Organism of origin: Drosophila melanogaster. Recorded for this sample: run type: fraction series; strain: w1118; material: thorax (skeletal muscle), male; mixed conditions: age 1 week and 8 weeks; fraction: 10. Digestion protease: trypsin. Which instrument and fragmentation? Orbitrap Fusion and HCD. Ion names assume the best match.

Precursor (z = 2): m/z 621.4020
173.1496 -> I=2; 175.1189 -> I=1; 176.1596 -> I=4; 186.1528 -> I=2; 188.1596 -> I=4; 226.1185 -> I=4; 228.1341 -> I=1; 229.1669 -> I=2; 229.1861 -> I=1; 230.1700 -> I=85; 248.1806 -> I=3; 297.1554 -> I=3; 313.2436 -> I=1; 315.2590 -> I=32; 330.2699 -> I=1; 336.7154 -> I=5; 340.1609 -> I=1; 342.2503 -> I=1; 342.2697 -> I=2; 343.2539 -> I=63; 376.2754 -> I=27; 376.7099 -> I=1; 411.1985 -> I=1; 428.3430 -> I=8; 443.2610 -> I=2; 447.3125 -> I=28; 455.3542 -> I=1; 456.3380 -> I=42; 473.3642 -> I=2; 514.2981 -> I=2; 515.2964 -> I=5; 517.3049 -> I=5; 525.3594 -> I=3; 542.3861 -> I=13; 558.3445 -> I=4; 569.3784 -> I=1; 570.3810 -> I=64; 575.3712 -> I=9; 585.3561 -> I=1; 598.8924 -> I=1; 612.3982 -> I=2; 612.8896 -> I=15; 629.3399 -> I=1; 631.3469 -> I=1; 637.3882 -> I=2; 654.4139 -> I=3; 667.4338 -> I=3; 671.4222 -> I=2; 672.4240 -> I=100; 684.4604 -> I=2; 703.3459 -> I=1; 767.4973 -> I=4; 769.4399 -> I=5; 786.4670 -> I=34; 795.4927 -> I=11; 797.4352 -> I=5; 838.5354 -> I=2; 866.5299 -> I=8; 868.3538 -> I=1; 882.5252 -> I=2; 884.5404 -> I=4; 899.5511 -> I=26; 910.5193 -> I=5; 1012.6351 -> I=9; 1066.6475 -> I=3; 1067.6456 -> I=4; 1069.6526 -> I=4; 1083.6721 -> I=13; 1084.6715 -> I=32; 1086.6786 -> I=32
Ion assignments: 376.2754 y1+; 447.3125 y2+; 575.3712 y3+; 672.4240 y4+; 336.7154 y4++; 786.4670 y5+; 899.5511 y6+; 343.2539 b1+; 456.3380 b2+; 570.3810 b3+; 667.4338 b4+; 795.4927 b5+; 866.5299 b6+; 558.3445 y3-NH3+; 654.4139 y4-H2O+; 769.4399 y5-NH3+; 882.5252 y6-NH3+; 315.2590 a1+; 428.3430 a2+; 542.3861 a3+; 767.4973 a5+; 838.5354 a6+; 612.3982 precursor-H2O++; 612.8896 precursor-NH3++; 226.1185 int PQ; 228.1341 int LN; 297.1554 int PQA; 340.1609 int NPQ; 411.1985 int NPQA; 230.1700 cleaved tag
Possible peptides:
1. [+229.1629]-LLNPQAK[+229.1629]	0.99
Chemical formula: C51[13C]8H102N12[15N]2O14
Monoisotopic mass: 1240.7909 Da
Precursor error: -1.2 ppm
Intensity explained: 78%
Backbone bonds with an ion: 6 of 6
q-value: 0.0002
Observed mass: 1240.789 Da
Stretches of unproven order: none